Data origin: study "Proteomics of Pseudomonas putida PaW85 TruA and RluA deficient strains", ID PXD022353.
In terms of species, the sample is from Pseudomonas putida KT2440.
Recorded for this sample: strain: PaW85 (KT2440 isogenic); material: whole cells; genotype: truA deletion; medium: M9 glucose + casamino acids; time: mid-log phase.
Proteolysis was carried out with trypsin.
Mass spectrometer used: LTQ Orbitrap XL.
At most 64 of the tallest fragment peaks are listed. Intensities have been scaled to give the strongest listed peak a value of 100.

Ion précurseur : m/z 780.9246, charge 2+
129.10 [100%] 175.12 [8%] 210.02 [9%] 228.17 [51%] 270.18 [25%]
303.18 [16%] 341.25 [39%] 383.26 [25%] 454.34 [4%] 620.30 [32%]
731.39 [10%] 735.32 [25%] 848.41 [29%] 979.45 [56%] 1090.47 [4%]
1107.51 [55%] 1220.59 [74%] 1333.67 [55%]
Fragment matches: 175.12 y(1), 228.17 b(2), 303.18 y(2), 341.25 b(3), 454.34 b(4), 620.30 y(5), 731.39 y(12)++, 735.32 y(6), 848.41 y(7), 979.45 y(8), 1090.47 y(9)-NH3, 1107.51 y(9), 1220.59 y(10), 1333.67 y(11)
Best candidate: VKILQMLDSTEQR (prob. 99%)
Modifications: none
Calculated mass: 1559.8341 Da
Precursor mass error: +0.3 ppm
From protein: Ferric uptake regulation protein (fur, Q52083)
Residues: 19-31
Species: Pseudomonas putida
Observed mass: 1559.835 Da
Order not shown by the fragments: S9-E11